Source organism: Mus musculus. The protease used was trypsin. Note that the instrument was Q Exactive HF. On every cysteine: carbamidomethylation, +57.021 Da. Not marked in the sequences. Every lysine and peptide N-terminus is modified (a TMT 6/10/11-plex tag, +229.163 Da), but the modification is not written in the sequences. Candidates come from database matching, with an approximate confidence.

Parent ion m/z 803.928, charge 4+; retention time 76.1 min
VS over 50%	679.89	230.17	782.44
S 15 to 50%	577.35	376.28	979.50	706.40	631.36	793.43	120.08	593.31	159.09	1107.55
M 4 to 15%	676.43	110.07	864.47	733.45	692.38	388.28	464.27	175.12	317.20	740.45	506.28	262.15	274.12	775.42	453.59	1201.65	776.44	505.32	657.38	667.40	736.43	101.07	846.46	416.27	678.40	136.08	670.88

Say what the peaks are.
376.28 -> y1 +K | 577.35 -> y4 +GGS | 692.38 -> y5 +D | 631.36 -> y8(2+) +PKD | 679.89 -> y9(2+) +P | 453.59 -> y9(3+) | 736.43 -> y10(2+) +L | 506.28 -> b2 +FE | 593.31 -> b3 +S | 706.40 -> b4 +I | 793.43 -> b5 +S | 864.47 -> b6 +A | 979.50 -> b7 +D | 1107.55 -> b8 +Q | 670.88 -> y9-H2O(2+) | 775.42 -> b5-H2O | 846.46 -> b6-H2O | 678.40 -> a4 | 274.12 -> SW internal | 667.40 -> PPKD internal | 101.07 -> Imm-Q | 120.08 -> Imm-F | 159.09 -> Imm-W | 230.17 -> cleaved tag

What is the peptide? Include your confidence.
FESISADQM(ox)TLSWLPPKDDGGSK, near certain

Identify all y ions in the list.
y1, y4, y5, y8, y9 and y10.